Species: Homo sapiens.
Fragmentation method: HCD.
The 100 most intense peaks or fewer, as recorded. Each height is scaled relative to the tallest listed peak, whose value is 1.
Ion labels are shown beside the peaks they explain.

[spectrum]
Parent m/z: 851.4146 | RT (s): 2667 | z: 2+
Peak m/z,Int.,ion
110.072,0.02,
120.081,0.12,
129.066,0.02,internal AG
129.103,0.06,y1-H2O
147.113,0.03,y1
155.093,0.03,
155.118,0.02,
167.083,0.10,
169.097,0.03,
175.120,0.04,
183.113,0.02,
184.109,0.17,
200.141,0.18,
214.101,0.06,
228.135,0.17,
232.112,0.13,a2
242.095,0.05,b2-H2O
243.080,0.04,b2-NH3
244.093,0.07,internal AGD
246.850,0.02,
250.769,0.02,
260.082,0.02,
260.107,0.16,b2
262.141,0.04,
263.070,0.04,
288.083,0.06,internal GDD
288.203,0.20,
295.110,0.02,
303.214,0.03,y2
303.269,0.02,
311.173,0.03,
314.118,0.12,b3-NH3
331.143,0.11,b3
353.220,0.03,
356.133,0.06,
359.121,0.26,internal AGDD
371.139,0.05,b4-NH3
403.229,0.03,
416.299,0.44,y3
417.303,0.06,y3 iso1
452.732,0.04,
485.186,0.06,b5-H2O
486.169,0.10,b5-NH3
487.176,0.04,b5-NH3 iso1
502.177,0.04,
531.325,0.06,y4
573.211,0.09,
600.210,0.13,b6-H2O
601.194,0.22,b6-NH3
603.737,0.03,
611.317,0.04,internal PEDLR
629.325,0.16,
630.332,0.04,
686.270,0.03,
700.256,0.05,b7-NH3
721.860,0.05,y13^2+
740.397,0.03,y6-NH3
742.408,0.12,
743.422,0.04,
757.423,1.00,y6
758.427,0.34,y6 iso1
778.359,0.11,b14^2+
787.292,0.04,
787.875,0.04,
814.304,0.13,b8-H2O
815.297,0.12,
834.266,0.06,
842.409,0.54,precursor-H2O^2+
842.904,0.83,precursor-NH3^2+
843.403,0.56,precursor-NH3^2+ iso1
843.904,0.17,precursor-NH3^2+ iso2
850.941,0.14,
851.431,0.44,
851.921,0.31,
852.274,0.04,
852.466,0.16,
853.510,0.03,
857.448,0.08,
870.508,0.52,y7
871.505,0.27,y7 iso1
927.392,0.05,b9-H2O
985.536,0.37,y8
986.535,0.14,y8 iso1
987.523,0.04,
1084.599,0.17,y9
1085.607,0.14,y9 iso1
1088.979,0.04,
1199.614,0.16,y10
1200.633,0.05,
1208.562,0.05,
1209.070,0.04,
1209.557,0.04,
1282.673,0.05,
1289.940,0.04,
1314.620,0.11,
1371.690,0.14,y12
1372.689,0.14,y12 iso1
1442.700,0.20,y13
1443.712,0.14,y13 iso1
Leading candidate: QMAGDDVDLPEDLRK
Match confidence: secure
PTMs: none
Precursor error: +6.3 ppm
Matched intensity: 68%
Bonds covered: 11 of 14
From protein: Complexin-4 (CPLX4, Q7Z7G2)
Protein positions: 94-108
Organism: Homo sapiens
Residues whose order the peaks leave open: Q1-M2, G4-D5, P10-E11